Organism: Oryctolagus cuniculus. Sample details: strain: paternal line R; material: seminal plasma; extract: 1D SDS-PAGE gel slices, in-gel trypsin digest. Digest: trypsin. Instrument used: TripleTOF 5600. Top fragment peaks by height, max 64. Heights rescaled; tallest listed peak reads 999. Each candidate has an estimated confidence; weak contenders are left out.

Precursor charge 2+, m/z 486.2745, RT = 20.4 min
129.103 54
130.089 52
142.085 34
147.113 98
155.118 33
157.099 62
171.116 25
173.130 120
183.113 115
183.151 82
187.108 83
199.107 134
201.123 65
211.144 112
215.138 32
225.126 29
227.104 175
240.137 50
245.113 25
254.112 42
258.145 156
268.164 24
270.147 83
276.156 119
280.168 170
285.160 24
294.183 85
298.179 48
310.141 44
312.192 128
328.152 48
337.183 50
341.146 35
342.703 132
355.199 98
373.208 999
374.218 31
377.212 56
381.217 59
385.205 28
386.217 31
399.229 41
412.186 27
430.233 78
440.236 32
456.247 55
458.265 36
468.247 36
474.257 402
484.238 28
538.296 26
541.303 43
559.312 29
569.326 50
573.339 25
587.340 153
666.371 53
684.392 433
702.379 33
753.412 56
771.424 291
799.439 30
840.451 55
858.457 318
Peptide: LSSPLTPEK
Probability correct: 99%
Modifications: none | Calculated mass: 970.5335 Da | Error: +1.0 ppm | Bond coverage: 8 of 8 | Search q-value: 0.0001 | Taxon: Oryctolagus cuniculus | Observed mass: 970.534 Da | Residues the ladder does not order: none
Peak identities: 129.103 = y1-H2O | 130.089 = y1-NH3 | 147.113 = y1 | 173.130 = a2 | 183.113 = b2-H2O | 183.151 = PL-CO internal | 199.107 = TP internal | 201.123 = b2 | 211.144 = PL internal | 215.138 = LT internal | 227.104 = PE internal | 258.145 = y2-H2O | 270.147 = b3-H2O | 276.156 = y2 | 294.183 = PLT-H2O internal | 310.141 = TPE-H2O internal | 312.192 = PLT internal | 328.152 = TPE internal | 342.703 = y6++ | 355.199 = y3-H2O | 373.208 = y3 | 377.212 = y7-H2O++ | 385.205 = b4 | 386.217 = y7++ | 456.247 = y4-H2O | 474.257 = y4 | 569.326 = y5-H2O | 587.340 = y5 | 684.392 = y6 | 753.412 = y7-H2O | 771.424 = y7 | 840.451 = y8-H2O | 858.457 = y8